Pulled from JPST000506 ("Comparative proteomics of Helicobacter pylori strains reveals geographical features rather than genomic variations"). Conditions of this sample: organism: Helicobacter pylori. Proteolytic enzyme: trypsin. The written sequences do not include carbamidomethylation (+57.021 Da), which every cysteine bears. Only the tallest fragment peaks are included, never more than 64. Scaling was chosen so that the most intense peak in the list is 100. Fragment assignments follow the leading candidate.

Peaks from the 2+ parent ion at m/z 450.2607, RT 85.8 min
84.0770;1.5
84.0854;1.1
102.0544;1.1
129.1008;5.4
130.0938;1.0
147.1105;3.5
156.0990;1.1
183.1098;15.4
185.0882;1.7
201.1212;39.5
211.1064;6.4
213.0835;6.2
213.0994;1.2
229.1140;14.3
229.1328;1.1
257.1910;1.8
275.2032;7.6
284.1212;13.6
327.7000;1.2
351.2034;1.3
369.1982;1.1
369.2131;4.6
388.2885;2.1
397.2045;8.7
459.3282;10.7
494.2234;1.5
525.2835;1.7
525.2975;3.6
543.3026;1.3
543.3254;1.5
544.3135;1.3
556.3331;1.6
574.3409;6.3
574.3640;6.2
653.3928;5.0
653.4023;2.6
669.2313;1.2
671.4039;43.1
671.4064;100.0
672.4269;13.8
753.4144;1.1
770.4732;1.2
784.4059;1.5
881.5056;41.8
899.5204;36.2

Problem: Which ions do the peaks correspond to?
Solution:
ion	m/z
a1	102.0544
y1-18	129.1008
y1	147.1105
a2	201.1212
b2-18	211.1064
b2	229.1140
y2	275.2032
PDA internal	284.1212
y6-17^2	327.7000
y3	388.2885
PDAI internal	397.2045
y4	459.3282
b5-18	494.2234
PDAIK internal	525.2975
y5-18	556.3331
y5	574.3640
y6-18	653.4023
y6	671.4064
b7	753.4144
y7	770.4732
precursor	899.5204

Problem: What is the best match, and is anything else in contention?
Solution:
* EVPDAIKK, probability 99%

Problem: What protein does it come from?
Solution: Small ribosomal subunit protein uS5 (rpsE, P66572, Helicobacter pylori), residues 53 to 60.